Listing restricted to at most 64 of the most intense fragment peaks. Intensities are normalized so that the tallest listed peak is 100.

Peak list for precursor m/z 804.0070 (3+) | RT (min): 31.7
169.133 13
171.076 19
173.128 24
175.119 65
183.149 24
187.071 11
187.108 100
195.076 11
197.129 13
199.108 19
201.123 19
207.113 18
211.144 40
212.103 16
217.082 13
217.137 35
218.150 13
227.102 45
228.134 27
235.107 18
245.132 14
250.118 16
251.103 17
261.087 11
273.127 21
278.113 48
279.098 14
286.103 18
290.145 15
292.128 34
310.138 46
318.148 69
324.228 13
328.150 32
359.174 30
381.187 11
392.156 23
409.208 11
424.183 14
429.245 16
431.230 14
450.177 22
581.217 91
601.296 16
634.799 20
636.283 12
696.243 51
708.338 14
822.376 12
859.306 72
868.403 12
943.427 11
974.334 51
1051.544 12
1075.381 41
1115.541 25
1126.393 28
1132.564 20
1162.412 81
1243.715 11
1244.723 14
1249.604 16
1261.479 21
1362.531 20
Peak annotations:
* 175.12 = y1 +R
* 290.15 = y2 +D
* 450.18 = y3 +C(cam)
* 581.22 = y4 +M
* 696.24 = y5 +D
* 859.31 = y6 +Y
* 974.33 = y7 +D
* 1075.38 = y8 +T
* 1162.41 = y9 +S
* 1261.48 = y10 +V
* 1362.53 = y11 +T
* 187.11 = b2 +SV
* 318.15 = b3 +M
* 431.23 = b4 +I
* 708.34 = b6 +NY
* 822.38 = b7 +N
* 173.13 = int TV-CO
* 199.11 = int PE-CO
* 201.12 = int TV
* 212.10 = int NP
* 217.08 = int TD
* 217.14 = int MI-CO
* 227.10 = int PE
* 228.13 = int IN
* 245.13 = int MI
* 250.12 = int NY-CO
* 251.10 = int DY-CO
* 278.11 = int NY
* 279.10 = int DY
* 310.14 = int PET-H2O
* 328.15 = int PET
* 359.17 = int MIN
* 392.16 = int NYN
Putative peptide: SVMINYNPETVSTDYDMC(cam)DR 99%
PTMs: carbamidomethylation on C18
Chemical formula: C99H152N26O38S3
Calculated mass: 2408.9923 Da
Precursor mass error: +2.8 ppm

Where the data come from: Proteins were subjected to digestion with trypsin. Setup: Q Exactive, HCD.